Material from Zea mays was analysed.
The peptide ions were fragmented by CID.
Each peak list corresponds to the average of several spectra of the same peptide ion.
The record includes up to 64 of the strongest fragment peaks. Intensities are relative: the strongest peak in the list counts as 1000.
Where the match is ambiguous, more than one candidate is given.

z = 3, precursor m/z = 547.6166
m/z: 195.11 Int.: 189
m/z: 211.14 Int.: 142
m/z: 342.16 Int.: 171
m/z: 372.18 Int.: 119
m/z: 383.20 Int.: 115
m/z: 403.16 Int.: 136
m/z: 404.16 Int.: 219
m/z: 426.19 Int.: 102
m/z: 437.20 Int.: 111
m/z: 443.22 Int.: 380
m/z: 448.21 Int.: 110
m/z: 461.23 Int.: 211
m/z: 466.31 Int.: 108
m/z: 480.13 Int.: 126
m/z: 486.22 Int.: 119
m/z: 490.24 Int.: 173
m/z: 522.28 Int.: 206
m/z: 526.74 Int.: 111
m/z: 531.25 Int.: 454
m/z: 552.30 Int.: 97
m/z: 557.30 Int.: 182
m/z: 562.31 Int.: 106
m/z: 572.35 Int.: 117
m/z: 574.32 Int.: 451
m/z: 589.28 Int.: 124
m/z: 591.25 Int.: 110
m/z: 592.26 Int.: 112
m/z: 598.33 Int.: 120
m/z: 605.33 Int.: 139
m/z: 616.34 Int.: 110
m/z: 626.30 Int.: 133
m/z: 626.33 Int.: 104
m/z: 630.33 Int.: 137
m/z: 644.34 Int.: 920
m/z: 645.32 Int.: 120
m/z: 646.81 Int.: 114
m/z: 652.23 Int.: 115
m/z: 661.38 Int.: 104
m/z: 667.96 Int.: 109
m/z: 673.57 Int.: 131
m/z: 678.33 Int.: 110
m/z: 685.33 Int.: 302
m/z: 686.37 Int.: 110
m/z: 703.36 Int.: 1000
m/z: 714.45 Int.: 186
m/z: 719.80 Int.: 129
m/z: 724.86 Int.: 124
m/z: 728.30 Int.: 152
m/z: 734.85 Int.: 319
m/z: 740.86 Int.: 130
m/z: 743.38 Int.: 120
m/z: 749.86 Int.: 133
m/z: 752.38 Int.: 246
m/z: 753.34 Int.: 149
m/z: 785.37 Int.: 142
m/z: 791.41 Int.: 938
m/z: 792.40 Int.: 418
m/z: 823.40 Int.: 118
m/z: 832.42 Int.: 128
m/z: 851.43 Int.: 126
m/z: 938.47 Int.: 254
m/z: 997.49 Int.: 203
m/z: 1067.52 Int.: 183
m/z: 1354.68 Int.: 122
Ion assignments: 461.23 y4, 574.32 y5 +I, 703.36 y6 +E, 997.49 y8 +FF, 531.25 b4, 644.34 b5 +L, 791.41 b6 +F, 938.47 b7 +F, 1067.52 b8 +E, 626.33 b10²⁺ +IA, 372.18 y3-H2O, 443.22 y4-H2O, 832.42 y7-H2O, 490.24 y8-H2O²⁺, 616.34 a5, 403.16 C[Carbamidomethyl]IE internal, 792.40 b6 13C
Putative peptide: KC[Carbamidomethyl]IELFFEIAENK
Match confidence: very high
Modifications: carbamidomethylation on C2
Molecular formula: C75H117N17O22S
Monoisotopic mass: 1639.8280 Da
Bond coverage: 7 of 12